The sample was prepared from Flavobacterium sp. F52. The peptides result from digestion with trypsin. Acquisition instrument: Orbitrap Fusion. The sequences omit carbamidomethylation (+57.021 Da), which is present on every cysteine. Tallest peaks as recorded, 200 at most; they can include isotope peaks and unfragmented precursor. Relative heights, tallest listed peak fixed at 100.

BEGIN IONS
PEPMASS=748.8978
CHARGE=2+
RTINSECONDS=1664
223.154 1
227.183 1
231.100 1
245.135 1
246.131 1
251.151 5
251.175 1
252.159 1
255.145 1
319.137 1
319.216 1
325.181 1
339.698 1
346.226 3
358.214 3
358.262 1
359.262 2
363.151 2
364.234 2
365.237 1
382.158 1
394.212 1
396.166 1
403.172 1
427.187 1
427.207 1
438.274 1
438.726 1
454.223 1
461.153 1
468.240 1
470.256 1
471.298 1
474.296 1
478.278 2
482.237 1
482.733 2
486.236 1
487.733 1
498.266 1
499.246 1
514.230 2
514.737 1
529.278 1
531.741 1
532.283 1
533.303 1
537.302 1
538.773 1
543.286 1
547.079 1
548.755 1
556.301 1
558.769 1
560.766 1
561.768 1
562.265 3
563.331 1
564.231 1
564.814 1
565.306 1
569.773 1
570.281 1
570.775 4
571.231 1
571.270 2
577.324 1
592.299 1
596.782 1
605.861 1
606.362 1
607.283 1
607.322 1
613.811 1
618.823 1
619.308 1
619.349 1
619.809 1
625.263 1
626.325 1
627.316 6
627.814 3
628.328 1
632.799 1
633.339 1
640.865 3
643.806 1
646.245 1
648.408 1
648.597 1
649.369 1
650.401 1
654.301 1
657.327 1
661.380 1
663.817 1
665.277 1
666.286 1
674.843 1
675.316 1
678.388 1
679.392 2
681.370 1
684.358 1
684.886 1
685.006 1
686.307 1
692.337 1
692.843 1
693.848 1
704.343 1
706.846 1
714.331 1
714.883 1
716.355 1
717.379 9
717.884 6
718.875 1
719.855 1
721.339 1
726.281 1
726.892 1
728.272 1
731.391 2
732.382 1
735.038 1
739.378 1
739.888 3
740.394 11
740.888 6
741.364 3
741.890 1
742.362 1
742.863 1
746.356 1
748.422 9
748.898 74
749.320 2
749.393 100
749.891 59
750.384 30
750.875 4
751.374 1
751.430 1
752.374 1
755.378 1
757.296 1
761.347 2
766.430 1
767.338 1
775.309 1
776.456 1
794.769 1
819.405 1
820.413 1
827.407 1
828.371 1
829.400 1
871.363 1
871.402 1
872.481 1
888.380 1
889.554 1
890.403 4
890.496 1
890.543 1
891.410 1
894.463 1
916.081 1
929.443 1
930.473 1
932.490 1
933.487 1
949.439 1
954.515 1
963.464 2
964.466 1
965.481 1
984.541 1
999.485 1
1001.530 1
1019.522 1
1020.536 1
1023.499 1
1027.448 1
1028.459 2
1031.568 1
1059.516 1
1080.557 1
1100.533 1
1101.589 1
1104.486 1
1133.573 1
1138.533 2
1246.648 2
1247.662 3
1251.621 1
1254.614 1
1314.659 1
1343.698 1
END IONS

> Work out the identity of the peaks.
223.154 (a2), 251.151 (b2), 339.698 (b6^2), 346.226 (b3-H2O), 359.262 (y3), 364.234 (b3), 365.237 (b3 isotope), 438.726 (b8-H2O^2), 461.153 (internal SEED), 474.296 (y4), 478.278 (b4), 558.769 (y10-NH3^2), 560.766 (b10-H2O^2), 565.306 (b5), 569.773 (b10^2), 626.325 (b11^2), 650.401 (a6), 661.380 (b6-NH3), 678.388 (b6), 732.382 (y6), 739.888 (p-H2O^2), 740.394 (p-NH3^2), 748.898 (p^2), 749.393 (p^2 isotope), 749.891 (p^2 2nd isotope), 819.405 (y7), 820.413 (y7 isotope), 894.463 (b8), 932.490 (y8), 1001.530 (y9-H2O), 1019.522 (y9), 1023.499 (b9), 1133.573 (y10), 1138.533 (b10), 1246.648 (y11), 1251.621 (b11)

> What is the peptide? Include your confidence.
HLINSLSEEDLVK
Confidence: high

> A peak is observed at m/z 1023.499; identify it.
That peak, m/z 1023.499, is b9: the first 9 residues (HLINSLSEE), charge 1+.

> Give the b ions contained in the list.
b2, b3, b4, b5, b6, b8, b9, b10 and b11.

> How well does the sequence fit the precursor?
Since the calculated m/z is 748.9014, the error works out to -4.8 ppm.

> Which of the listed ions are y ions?
y3, y4, y6, y7, y8, y9, y10 and y11.